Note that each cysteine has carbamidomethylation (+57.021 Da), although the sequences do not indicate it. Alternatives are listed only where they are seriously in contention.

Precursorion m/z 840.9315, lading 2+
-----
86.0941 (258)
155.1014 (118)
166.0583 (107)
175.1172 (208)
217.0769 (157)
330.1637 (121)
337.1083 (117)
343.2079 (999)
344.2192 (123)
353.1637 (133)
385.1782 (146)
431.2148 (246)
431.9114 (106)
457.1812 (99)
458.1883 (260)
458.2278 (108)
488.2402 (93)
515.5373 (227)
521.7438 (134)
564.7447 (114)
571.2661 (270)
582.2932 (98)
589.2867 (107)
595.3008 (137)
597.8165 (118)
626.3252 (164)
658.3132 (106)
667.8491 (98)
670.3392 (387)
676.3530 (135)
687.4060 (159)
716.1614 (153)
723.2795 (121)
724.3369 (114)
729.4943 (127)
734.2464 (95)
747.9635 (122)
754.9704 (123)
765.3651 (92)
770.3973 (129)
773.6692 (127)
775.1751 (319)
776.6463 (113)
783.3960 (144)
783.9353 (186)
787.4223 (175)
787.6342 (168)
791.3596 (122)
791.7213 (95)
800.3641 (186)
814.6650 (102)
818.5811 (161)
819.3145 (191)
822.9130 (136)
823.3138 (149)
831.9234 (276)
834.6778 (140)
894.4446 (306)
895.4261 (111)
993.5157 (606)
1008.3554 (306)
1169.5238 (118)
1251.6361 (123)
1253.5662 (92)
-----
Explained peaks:
343.2079,y3
993.5157,y9
670.3392,b7-H2O
894.4446,y8
831.9234,precursor-H2O²⁺
571.2661,b6-H2O
86.0941,imm L/I
431.2148,b4
175.1172,y1
787.4223,b8
595.3008,y5
676.3530,y13²⁺
330.1637,b3
724.3369,y6
458.2278,y4
589.2867,b6
667.8491,y13-NH3²⁺
488.2402,b5
Putative peptide: DTITGTVVGIEHDPAR (prob. 99%)
Molecular formula: C71H117N21O26; Calculated monoisotopic mass: 1679.8479 Da; Error: +0.3 ppm; Matched intensity: 42%; Cleavages seen: 11 of 15; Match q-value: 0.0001; Protein match: Large ribosomal subunit protein uL2 (rpl2P, I3R7Q6); Residues: 37-52

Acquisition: Biological source: Haloferax mediterranei ATCC 33500. Conditions of this sample: strain: R-4 (ATCC 33500); material: membrane fraction (detergent micelles); genotype: wild type; treatment: anaerobic with 50 mM nitrate (denitrifying); time: 6 days anaerobic incubation; medium: 20% salt water with 0.5% yeast extract; extract: Triton X-100 solubilised membrane proteins; method: reversed-phase peptide LC, positive ESI QTOF, Auto MS/MS. The proteins had been digested by trypsin. Tandem mass spectra were obtained by CID.